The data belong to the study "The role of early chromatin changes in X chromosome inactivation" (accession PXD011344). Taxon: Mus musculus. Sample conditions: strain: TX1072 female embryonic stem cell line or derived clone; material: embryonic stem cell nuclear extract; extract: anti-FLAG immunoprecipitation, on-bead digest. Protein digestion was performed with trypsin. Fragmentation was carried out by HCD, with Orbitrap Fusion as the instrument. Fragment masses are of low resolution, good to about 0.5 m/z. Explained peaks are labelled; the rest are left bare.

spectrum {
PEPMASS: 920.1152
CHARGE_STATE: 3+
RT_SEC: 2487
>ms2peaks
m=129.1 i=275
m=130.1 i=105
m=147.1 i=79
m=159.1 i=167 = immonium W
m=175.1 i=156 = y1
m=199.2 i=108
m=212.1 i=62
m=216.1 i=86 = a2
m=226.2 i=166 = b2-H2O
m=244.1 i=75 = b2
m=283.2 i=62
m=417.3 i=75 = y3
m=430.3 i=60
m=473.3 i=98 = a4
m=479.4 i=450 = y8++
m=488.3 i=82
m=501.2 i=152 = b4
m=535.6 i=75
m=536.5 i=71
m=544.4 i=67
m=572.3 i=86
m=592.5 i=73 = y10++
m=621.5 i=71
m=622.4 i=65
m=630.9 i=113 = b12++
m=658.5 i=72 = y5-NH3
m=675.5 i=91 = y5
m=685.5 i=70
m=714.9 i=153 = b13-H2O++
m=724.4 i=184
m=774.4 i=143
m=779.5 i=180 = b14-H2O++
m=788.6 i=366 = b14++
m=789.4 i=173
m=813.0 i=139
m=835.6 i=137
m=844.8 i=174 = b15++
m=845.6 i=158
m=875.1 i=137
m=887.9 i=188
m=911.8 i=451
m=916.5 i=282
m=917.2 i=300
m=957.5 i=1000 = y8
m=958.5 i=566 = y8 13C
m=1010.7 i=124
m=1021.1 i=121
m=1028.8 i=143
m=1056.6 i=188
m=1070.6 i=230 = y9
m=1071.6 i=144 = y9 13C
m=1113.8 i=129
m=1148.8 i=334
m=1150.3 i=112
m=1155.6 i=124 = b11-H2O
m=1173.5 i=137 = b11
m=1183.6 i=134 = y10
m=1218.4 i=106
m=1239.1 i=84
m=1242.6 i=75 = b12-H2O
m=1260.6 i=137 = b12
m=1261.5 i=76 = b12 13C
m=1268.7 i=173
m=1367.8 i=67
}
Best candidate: SREQPQSSSGESWELLPGKEELER (99%)
Calculated monoisotopic mass: 2757.3206 Da; Explained intensity: 50%; Bond coverage: 10 of 23; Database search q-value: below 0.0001; Source protein: E3 ubiquitin-protein ligase Praja-1 (Pja1, O55176); Location: 333-356; Protein's organism: Mus musculus; Neutral mass: 2757.324 Da; Stretches of unproven order: S1-R2, E3-Q4, P5-E11, W13-E14, P17-K19, L22-E23